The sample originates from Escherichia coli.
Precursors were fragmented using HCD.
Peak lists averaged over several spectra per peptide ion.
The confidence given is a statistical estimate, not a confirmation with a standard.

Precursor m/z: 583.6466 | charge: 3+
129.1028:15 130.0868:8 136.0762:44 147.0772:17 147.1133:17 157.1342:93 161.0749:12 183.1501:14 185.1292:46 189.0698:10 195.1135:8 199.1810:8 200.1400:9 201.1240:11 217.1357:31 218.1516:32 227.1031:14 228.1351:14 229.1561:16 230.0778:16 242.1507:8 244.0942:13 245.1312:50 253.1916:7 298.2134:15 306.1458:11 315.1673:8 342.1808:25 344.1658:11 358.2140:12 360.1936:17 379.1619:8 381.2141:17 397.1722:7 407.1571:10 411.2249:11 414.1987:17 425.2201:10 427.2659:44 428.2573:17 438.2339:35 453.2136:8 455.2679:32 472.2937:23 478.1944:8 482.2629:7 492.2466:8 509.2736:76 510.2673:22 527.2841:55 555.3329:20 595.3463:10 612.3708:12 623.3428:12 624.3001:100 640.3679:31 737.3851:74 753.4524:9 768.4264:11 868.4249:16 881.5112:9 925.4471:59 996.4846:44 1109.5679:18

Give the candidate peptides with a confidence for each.
AIINDILAGMLDAGYAK
Est. probability: 99%

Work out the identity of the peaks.
624.3001 (y6) | 157.1342 (a2) | 509.2736 (y5) | 737.3851 (y7) | 925.4471 (y9) | 527.2841 (b5) | 245.1312 (int(ML)) | 185.1292 (b2) | 136.0762 (Y immonium) | 996.4846 (y10) | 438.2339 (y4) | 218.1516 (y2) | 640.3679 (b6) | 217.1357 (int(ML-28)) | 1109.5679 (y11) | 381.2141 (y3) | 360.1936 (y7-18^2) | 147.1133 (y1) | 868.4249 (y8) | 230.0778 (int(ND)) | 129.1028 (y1-18) | 298.2134 (b3) | 228.1351 (int(IN)) | 244.0942 (int(DAG)) | 623.3428 (b6-17) | 612.3708 (a6) | 161.0749 (int(GM-28)) | 201.1240 (y2-17) | 407.1571 (int(DAGY)) | 189.0698 (int(GM)) | 881.5112 (b9) | 200.1400 (y2-18) | 753.4524 (b7) | 242.1507 (int(LAG)) | 492.2466 (y5-17) | 130.0868 (y1-17)

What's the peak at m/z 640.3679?
Identity of m/z 640.3679: b6 - the first 6 residues (AIINDI), charge 1+.

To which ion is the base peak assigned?
m/z 624.3001: y6, the last 6 residues (DAGYAK), charge 1+.